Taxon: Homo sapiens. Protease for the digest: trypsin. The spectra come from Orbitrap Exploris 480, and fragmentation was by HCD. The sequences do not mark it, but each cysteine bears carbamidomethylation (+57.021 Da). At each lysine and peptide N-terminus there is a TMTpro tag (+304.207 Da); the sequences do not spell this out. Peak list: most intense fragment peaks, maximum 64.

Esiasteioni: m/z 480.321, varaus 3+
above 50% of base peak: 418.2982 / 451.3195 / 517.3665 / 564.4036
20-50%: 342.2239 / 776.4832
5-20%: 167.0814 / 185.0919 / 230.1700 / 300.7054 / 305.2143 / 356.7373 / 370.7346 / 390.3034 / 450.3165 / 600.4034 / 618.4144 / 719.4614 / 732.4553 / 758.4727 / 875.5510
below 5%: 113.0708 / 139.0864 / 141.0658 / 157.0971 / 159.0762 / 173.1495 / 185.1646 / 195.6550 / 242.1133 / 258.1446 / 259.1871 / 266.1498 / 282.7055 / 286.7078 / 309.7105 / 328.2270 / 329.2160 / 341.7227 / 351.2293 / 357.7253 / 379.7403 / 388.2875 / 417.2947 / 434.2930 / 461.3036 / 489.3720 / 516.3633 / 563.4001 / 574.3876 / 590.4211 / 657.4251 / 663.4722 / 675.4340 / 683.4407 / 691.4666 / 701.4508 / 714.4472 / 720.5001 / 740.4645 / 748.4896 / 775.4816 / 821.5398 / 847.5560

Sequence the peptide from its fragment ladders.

Neutral mass 1437.941 Da (precursor m/z 480.321, 3+).

y series, reading in from the C-terminus, initial value water plus a proton (19.018):
y1 451.3195: +432.3017 = K(+304.21)
y2 564.4036: +113.0841 = L/I
y3 663.4722: +99.0686 = V
y4 720.5001: +57.0279 = G
y5 821.5398: +101.0397 = T
MH+ exceeds the last y ion by 617.41, corresponding to a gap, left open

b ions, from the N-terminus, starting at a proton (1.007):
b1 418.2982: +417.2909 = L/I with the terminal +304.21
b2 517.3665: +99.0683 = V
b3 618.4144: +101.0479 = T
b4 719.4614: +101.0470 = T
b5 776.4832: +57.0218 = G
b6 875.5510: +99.0678 = V
From the last b ion up to MH+ less water: 545.39 = a gap that could be K(+304.21) + L/I

LVTTGVLK is the matched peptide, and its calculated mass is 1437.942 Da. These steps cannot tell L from I.

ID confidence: 0.99
What each peak is: 451.3195 [y1], 564.4036 [y2], 282.7055 [y2++], 663.4722 [y3], 720.5001 [y4], 821.5398 [y5], 418.2982 [b1], 517.3665 [b2], 618.4144 [b3], 719.4614 [b4], 776.4832 [b5], 875.5510 [b6], 434.2930 [y1-NH3], 600.4034 [b3-H2O], 701.4508 [b4-H2O], 758.4727 [b5-H2O], 390.3034 [a1], 489.3720 [a2], 590.4211 [a3], 691.4666 [a4], 748.4896 [a5], 847.5560 [a6], 141.0658 [int TG-H2O], 157.0971 [int GV], 159.0762 [int TG], 258.1446 [int TGV], 305.2143 [intact tag]